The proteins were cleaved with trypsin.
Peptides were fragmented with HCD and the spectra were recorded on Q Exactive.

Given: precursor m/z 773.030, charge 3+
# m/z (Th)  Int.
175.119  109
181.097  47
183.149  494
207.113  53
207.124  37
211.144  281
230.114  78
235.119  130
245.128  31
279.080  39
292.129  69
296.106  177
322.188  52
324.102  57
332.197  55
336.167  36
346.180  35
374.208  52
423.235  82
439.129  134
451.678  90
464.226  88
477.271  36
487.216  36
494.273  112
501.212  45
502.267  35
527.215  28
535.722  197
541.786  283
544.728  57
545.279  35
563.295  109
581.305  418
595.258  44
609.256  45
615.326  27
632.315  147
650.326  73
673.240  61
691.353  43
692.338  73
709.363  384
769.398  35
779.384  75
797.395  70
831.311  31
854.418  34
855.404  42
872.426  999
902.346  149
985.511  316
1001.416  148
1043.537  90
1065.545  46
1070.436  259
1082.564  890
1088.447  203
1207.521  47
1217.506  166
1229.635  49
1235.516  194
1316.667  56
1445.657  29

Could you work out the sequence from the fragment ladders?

Precursor neutral mass is 2316.068 Da (m/z 773.030, charge state 3+).

Series: y; read from: C-terminus; start: water plus a proton (19.018):
y1 175.119: +156.101 = R
y2 322.188: +147.069 = F
y3 423.235: +101.047 = T
y4 494.273: +71.038 = A
y5 581.305: +87.032 = S
y6 709.363: +128.058 = Q
y7 872.426: +163.063 = Y
y8 985.511: +113.085 = L/I
y9 1082.564: +97.053 = P
y10 1229.635: +147.071 = F
y11 1316.667: +87.032 = S
Subtract the last y ion from the whole peptide (MH+): 1000.41 = a gap, not read here

We read the b series from the N-terminus, starting from a proton (1.007):
b2 324.102: +323.095 = possibly C(+57.02) + Y
b3 439.129: +115.027 = D
b5 673.240: +234.111 = possibly A + Y, or F + S, or H + P
b7 831.311: +158.071 = possibly A + S, or G + T
b8 902.346: +71.035 = A
b9 1001.416: +99.070 = V
b10 1088.447: +87.031 = S
b11 1235.516: +147.069 = F
b13 1445.657: +210.141 = possibly L/I + P

Partial sequence: [gap 323.095]D[gap 234.111][gap 158.071]AVSFPLYQSATFR. L is written for L/I.

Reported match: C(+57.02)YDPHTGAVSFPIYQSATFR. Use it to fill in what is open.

323.095 = C(+57.02)Y (calculated 323.094)
234.111 = PH (calculated 234.112)
158.071 = TG (calculated 158.069)
Peptide mass: 2316.063 Da (calculated).

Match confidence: 0.99
Identified fragments: y1+ (175.119), int. PI-CO (183.149), int. PH-CO (207.124), int. PI (211.144), int. TGA (230.114), int. PH (235.119), int. FP (245.128), int. YQ (292.129), a2+ (296.106), y2+ (322.188), b2+ (324.102), int. PHT (336.167), y6-H2O++ (346.180), int. PIY (374.208), y3+ (423.235), b3+ (439.129), b8++ (451.678), int. PHTGA (464.226), y4+ (494.273), b9++ (501.212), int. PIYQ (502.267), b10-H2O++ (535.722), y9++ (541.786), b10++ (544.728), y5-H2O+ (563.295), y5+ (581.305), b11-H2O++ (609.256), y11-NH3++ (650.326), b5+ (673.240), y6-H2O+ (691.353), y6-NH3+ (692.338), y6+ (709.363), b7+ (831.311), y7-H2O+ (854.418), y7-NH3+ (855.404), y7+ (872.426), b8+ (902.346), y8+ (985.511), b9+ (1001.416), y9-NH3+ (1065.545), b10-H2O+ (1070.436), y9+ (1082.564), b10+ (1088.447), a11+ (1207.521), b11-H2O+ (1217.506), y10+ (1229.635), b11+ (1235.516), y11+ (1316.667), b13+ (1445.657)